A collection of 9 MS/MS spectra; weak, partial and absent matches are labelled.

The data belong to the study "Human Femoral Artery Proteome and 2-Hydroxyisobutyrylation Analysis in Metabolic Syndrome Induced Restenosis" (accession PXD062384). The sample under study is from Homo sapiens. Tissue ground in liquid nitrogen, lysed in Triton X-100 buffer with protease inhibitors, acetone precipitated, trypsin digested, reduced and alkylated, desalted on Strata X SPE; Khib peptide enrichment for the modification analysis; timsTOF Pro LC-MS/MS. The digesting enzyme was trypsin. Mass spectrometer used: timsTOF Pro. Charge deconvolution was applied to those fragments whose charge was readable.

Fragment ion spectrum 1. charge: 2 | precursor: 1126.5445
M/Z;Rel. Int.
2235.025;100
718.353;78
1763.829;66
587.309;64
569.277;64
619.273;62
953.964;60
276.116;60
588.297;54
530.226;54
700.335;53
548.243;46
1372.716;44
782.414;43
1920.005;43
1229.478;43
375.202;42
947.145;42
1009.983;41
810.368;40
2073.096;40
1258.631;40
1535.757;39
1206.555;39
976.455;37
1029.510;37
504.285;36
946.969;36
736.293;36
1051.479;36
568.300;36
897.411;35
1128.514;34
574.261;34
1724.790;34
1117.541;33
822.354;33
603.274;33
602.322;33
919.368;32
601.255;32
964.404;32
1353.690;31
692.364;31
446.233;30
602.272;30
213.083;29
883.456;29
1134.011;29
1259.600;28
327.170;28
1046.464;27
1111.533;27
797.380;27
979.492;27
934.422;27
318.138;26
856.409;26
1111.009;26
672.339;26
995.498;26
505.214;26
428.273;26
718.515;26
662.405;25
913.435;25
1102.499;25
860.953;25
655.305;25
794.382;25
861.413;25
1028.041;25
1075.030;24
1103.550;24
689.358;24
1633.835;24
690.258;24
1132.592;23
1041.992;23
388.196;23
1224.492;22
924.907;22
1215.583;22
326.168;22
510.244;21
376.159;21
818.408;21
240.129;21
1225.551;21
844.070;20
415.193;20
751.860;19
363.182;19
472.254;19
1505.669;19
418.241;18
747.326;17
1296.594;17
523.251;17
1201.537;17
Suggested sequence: MSDTLAVYIFEENHVVQEK
Estimated probability: 90%
Competing matches: -
PTMs: none
Cleavages seen: 5 of 18
From protein: MAM domain-containing protein 2 (MAMDC2, Q7Z304)
Position in protein: 424-442
Annotated peaks: 1111.533 = y9 | 1258.631 = y10 | 1633.835 = y13 | 548.243 = b5 | 619.273 = b6 | 718.353 = b7 | 1353.690 = y11-H2O | 530.226 = b5-H2O | 601.255 = b6-H2O | 700.335 = b7-H2O | 1117.541 = parent-H2O++

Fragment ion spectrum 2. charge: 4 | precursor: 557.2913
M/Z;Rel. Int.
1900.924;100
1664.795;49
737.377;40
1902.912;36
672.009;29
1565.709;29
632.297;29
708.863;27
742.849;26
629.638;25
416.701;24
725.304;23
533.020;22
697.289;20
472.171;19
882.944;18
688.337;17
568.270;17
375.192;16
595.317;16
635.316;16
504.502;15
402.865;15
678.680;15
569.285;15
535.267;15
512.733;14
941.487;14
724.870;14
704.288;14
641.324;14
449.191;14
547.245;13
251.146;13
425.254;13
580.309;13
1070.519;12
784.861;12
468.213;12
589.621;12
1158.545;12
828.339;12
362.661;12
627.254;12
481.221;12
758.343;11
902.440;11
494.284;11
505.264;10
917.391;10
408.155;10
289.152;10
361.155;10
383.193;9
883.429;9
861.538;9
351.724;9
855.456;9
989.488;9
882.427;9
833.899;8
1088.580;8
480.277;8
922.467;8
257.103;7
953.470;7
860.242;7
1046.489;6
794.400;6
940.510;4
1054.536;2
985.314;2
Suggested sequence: VIIHVVAQC(cam)HEEGLESHLR
Estimated probability: 99%
Competing matches: -
PTMs: carbamidomethylation on C9
Cleavages seen: 9 of 18
From protein: Dedicator of cytokinesis protein 9 (DOCK9, Q9BZ29)
Position in protein: 894-912
Annotated peaks: 425.254 = y3 | 641.324 = y5 | 535.267 = y9++ | 402.865 = y10+++ | 1565.709 = y13 | 1664.795 = y14 | 882.427 = y15++ | 1900.924 = y16 | 672.009 = y17+++ | 494.284 = y4-H2O | 794.400 = y7-NH3 | 922.467 = y8-H2O | 635.316 = b11-NH3++

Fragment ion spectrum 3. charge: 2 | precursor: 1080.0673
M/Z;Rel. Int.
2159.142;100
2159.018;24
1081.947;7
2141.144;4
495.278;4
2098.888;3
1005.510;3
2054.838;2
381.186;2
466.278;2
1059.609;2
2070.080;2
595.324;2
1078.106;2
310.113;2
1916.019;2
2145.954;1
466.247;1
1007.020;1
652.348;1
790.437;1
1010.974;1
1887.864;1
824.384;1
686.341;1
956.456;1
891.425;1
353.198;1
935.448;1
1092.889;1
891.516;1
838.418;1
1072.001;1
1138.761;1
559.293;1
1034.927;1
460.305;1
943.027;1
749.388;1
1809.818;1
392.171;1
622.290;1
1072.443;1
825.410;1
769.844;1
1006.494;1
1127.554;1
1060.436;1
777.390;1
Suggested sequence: VGSHITGGDIYGIVSENSLIK
Estimated probability: 90%
Competing matches: -
PTMs: none
Cleavages seen: 9 of 20
From protein: V-type proton ATPase catalytic subunit A (ATP6V1A, P38606)
Position in protein: 143-163
Annotated peaks: 460.305 = y4 | 790.437 = y7 | 1059.609 = y10 | 1916.019 = y18 | 381.186 = b4 | 595.324 = b6 | 652.348 = b7 | 824.384 = b9 | 1007.020 = b20++ | 2159.142 = parent

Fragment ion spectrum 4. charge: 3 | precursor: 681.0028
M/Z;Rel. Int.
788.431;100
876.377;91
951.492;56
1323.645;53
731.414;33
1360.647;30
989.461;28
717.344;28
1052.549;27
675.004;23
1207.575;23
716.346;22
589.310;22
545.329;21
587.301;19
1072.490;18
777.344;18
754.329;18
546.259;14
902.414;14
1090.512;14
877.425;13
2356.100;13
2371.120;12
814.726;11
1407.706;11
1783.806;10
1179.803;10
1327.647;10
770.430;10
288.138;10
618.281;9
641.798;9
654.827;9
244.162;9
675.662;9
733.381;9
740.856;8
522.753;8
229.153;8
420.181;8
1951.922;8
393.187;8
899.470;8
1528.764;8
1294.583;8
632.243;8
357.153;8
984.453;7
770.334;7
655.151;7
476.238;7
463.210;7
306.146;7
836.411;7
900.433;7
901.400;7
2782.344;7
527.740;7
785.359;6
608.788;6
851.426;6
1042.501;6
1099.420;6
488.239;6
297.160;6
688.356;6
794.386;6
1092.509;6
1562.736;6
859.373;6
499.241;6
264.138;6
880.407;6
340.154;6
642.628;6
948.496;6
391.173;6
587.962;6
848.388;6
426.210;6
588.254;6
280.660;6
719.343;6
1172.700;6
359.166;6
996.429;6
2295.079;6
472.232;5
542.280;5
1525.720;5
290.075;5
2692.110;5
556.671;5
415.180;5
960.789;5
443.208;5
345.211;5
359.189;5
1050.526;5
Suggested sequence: KTEEVEC(cam)LTYGWSLTPK
Estimated probability: 99%
Competing matches: -
PTMs: carbamidomethylation on C7
Cleavages seen: 12 of 16
From protein: Coagulation factor XIII B chain (F13B, P05160)
Position in protein: 191-207
Annotated peaks: 244.162 = y2 | 345.211 = y3 | 545.329 = y5 | 731.414 = y6 | 788.431 = y7 | 951.492 = y8 | 1052.549 = y9 | 359.189 = b3 | 488.239 = b4 | 587.301 = b5 | 716.346 = b6 | 876.377 = b7 | 989.461 = b8 | 1090.512 = b9 | 770.430 = y7-H2O | 654.827 = y11-NH3++ | 719.343 = y12-NH3++ | 1072.490 = b9-H2O | 618.281 = b10-H2O++ | 688.356 = a6 | 675.004 = parent-H2O+++

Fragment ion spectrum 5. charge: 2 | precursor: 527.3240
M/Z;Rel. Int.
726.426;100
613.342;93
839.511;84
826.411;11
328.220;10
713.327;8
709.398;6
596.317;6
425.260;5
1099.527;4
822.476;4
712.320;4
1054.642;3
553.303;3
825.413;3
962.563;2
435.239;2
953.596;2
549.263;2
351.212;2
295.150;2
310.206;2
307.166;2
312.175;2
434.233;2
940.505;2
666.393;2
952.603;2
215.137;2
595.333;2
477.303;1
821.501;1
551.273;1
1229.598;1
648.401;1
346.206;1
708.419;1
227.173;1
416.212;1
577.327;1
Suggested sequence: TLLISTLHR
Estimated probability: 90%
Competing matches: -
PTMs: none
Cleavages seen: 6 of 8
Annotated peaks: 312.175 = y2 | 425.260 = y3 | 613.342 = y5 | 726.426 = y6 | 839.511 = y7 | 952.603 = y8 | 215.137 = b2 | 328.220 = b3 | 295.150 = y2-NH3 | 595.333 = y5-H2O | 596.317 = y5-NH3 | 708.419 = y6-H2O | 709.398 = y6-NH3 | 821.501 = y7-H2O | 822.476 = y7-NH3 | 227.173 = int LL

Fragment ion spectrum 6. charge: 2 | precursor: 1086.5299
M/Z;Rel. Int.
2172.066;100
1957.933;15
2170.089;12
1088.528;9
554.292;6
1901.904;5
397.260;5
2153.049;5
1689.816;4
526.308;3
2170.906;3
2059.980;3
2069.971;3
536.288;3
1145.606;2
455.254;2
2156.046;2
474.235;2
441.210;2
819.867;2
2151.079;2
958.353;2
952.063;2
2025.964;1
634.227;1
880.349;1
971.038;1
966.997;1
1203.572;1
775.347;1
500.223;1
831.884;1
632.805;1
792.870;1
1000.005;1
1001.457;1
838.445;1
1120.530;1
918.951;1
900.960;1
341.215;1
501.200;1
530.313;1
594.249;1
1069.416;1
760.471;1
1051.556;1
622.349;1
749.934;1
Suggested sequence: ITGPGGAPC(cam)SEC(cam)QVTFIHLK
Estimated probability: 90%
Competing matches: -
PTMs: carbamidomethylation on C9 and carbamidomethylation on C12
Cleavages seen: 6 of 19
From protein: Signal peptide, CUB and EGF-like domain-containing protein 3 (SCUBE3, Q8IX30)
Position in protein: 508-527
Annotated peaks: 397.260 = y3 | 1145.606 = y9 | 1689.816 = y14 | 1957.933 = y18 | 554.292 = b7 | 2025.964 = b19 | 536.288 = b7-H2O | 2172.066 = parent

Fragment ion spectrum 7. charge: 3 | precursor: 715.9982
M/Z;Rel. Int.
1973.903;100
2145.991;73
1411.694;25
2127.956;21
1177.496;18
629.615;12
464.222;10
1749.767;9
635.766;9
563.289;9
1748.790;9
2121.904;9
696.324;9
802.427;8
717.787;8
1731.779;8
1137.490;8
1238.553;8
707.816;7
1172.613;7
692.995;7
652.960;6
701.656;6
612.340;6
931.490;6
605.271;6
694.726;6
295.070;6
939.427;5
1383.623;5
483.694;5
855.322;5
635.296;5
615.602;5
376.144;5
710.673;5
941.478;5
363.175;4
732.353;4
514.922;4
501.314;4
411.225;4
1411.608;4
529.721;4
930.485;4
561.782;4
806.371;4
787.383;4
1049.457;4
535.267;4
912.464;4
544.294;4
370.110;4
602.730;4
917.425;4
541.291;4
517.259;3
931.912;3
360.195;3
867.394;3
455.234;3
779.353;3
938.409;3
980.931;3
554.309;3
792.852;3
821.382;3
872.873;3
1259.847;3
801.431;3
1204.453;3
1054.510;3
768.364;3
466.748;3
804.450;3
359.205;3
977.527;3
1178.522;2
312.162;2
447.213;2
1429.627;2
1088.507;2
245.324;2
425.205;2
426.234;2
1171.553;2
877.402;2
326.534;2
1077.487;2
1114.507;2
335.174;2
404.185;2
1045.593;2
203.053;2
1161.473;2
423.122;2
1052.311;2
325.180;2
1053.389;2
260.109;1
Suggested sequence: ATPQHTVSFTC(cam)ESHGFSPR
Estimated probability: 90%
Competing matches: -
PTMs: carbamidomethylation on C11
Cleavages seen: 8 of 18
Annotated peaks: 359.205 = y3 | 563.289 = y5 | 787.383 = y7 | 1177.496 = y10 | 1411.608 = y12 | 806.371 = y14++ | 1748.790 = y15 | 1973.903 = y17 | 535.267 = b5 | 529.721 = y9-H2O++ | 1731.779 = y15-NH3 | 517.259 = b5-H2O | 1429.627 = b13-NH3 | 2145.991 = parent

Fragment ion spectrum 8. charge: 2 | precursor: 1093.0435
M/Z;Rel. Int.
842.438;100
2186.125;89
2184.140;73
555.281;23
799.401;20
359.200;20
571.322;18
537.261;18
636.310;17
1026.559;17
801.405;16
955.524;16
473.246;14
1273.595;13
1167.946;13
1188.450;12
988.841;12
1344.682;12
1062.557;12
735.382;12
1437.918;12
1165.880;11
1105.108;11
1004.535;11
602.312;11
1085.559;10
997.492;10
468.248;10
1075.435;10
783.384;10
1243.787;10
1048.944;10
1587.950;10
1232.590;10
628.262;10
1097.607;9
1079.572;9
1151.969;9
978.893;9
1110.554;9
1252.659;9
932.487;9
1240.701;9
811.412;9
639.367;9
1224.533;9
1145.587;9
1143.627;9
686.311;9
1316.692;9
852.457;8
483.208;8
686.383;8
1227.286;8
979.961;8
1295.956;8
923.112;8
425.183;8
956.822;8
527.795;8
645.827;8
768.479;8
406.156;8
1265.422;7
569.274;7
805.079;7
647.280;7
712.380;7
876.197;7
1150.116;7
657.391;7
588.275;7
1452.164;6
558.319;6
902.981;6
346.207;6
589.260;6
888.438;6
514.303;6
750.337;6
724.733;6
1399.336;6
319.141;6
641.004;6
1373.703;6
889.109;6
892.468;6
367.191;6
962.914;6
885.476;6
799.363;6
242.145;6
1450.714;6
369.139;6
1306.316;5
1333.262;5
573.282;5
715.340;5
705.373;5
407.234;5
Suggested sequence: LLWEQELYNNFVYNSPR
Estimated probability: 90%
Competing matches: -
PTMs: none
Cleavages seen: 8 of 16
From protein: Actin nucleation-promoting factor WASL (WASL, O00401)
Position in protein: 88-104
Annotated peaks: 359.200 = y3 | 473.246 = y4 | 636.310 = y5 | 735.382 = y6 | 1110.554 = y9 | 1273.595 = y10 | 979.961 = y15++ | 799.401 = b6 | 1450.714 = b11

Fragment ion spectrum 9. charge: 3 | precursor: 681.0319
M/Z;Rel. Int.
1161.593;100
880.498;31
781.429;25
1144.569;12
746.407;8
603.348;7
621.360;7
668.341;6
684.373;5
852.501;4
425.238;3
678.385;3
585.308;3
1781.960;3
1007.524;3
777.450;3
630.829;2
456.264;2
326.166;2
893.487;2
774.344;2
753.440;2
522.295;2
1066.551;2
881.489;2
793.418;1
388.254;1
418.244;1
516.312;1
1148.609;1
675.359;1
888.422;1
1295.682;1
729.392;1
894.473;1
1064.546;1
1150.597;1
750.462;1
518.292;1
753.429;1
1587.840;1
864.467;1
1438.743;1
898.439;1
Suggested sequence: VLPGEREERPPTLSASFR
Estimated probability: 60%
Competing matches: something else 40%
Annotated peaks: 781.429 = b7 | 1066.551 = b9 | 630.829 = b11++ | 729.392 = b13-NH3++ | 753.429 = a7 | 675.359 = parent-NH3+++